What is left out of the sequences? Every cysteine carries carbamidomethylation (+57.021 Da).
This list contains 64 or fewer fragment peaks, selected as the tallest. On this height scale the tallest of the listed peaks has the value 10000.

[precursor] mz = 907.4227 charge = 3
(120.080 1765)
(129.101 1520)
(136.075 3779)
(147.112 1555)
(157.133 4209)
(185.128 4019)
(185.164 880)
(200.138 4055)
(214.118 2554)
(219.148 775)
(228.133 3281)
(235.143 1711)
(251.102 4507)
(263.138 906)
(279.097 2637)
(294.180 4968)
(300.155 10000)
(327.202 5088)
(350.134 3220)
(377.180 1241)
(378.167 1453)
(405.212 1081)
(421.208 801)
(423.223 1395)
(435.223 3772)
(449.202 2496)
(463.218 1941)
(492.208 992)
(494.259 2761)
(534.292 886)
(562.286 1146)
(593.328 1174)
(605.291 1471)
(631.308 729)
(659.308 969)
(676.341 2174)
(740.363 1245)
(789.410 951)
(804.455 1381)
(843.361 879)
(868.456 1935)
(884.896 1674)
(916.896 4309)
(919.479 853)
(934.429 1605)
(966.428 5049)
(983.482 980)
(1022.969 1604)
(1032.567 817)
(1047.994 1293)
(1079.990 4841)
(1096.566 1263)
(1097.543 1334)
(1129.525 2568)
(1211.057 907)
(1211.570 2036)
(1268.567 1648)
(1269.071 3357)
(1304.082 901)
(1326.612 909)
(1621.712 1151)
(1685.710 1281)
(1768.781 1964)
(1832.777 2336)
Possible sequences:
#1 IADYVNLVFDDEDDLDKM[Oxidation]VAEFK, probability 0.99
Molecular formula: C121H182N26O43S | Precursor error: -4.1 ppm | Backbone bonds with an ion: 19 of 22 | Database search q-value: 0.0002 | Order taken from the database: D10-E12
Identified fragments: {"imm F": 120.080, "y1-18": 129.101, "imm Y": 136.075, "y1": 147.112, "a2": 157.133, "b2": 185.128, "internal NL-28": 200.138, "internal VN": 214.118, "internal NL": 228.133, "internal YV-28": 235.143, "internal DY-28": 251.102, "internal YV": 263.138, "internal DY": 279.097, "y2": 294.180, "b3": 300.155, "internal VNL": 327.202, "internal ADY": 350.134, "internal YVN": 377.180, "internal DYV": 378.167, "y3-18": 405.212, "y3": 423.223, "a4": 435.223, "internal ADYV": 449.202, "b4": 463.218, "internal DYVN": 492.208, "y4": 494.259, "a5": 534.292, "b5": 562.286, "y5": 593.328, "b6-17": 659.308, "y6": 740.363, "b7": 789.410, "y7-64": 804.455, "y14^2": 843.361, "y7": 868.456, "y15-64^2": 884.896, "y15^2": 916.896, "y8-64": 919.479, "y16-64^2": 934.429, "y16^2": 966.428, "y8": 983.482, "y17^2": 1022.969, "y9-64": 1032.567, "y18-64^2": 1047.994, "y18^2": 1079.990, "y9": 1096.566, "y19^2": 1129.525, "y20^2": 1211.057, "y20^2 isotope": 1211.570, "y21^2": 1268.567, "y21^2 isotope": 1269.071, "y22^2": 1304.082, "y11": 1326.612, "y14-64": 1621.712, "y14": 1685.710, "y15-64": 1768.781, "y15": 1832.777}

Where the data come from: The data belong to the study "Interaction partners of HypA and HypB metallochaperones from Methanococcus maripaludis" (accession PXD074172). The origin of the sample is Methanococcus maripaludis. The protein sample was treated with trypsin for digestion. Data acquired on Orbitrap Fusion Lumos.